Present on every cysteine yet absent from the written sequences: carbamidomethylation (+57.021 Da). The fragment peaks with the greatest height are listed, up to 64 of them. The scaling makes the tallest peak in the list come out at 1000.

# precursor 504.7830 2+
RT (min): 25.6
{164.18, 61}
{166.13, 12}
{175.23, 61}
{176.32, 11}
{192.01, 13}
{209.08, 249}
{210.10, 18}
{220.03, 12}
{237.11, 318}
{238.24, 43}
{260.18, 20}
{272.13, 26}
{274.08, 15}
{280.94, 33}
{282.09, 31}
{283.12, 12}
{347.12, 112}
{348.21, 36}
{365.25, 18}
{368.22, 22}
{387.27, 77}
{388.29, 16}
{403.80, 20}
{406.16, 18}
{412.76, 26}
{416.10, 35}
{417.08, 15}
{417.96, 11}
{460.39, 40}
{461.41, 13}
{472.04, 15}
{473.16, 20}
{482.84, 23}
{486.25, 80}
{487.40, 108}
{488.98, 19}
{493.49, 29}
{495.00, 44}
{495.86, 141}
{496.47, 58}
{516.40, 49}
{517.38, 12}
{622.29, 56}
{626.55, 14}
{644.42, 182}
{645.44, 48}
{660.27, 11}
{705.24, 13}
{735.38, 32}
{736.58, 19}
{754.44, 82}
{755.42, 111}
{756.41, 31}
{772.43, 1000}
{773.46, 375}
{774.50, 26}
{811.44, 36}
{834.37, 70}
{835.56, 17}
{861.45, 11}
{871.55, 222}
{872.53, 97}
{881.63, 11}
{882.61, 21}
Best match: HVQQELVR
Probability correct: 0.99
Lower-ranked matches: none
PTMs: none; Calculated mass: 1007.5512 Da; Mass error: +0.2 ppm; Backbone bonds with an ion: 7 of 7; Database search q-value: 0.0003; Protein's organism: Thermaerobacillus caldiproteolyticus; Measured neutral mass: 1007.551 Da
Assigned peaks:
175.23 → y1
209.08 → a2
237.11 → b2
347.12 → b3-18
387.27 → y3
388.29 → y3 isotope
495.86 → prec-18^2+
516.40 → y4
517.38 → y4 isotope
622.29 → b5
644.42 → y5
645.44 → y5 isotope
735.38 → b6
754.44 → y6-18
755.42 → y6-17
756.41 → y6-17 isotope
772.43 → y6
773.46 → y6 isotope
834.37 → b7
835.56 → b7 isotope
871.55 → y7
872.53 → y7 isotope

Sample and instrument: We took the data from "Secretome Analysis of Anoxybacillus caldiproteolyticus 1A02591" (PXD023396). The sample derives from Thermaerobacillus caldiproteolyticus. Conditions of this sample: strain: 1A02591; material: culture supernatant (secretome); medium: casein medium (0.3% casein, 0.2% yeast extract, artificial seawater, pH 7.5); time: 12 h growth at 55°C; extract: TCA/acetone precipitated proteins, trypsin digest; genome: JAEILW000000000. Protein cleavage by trypsin. Fragment spectra were generated by CID and measured on LTQ Orbitrap Elite. Fragment masses are of low resolution, good to about 0.5 m/z.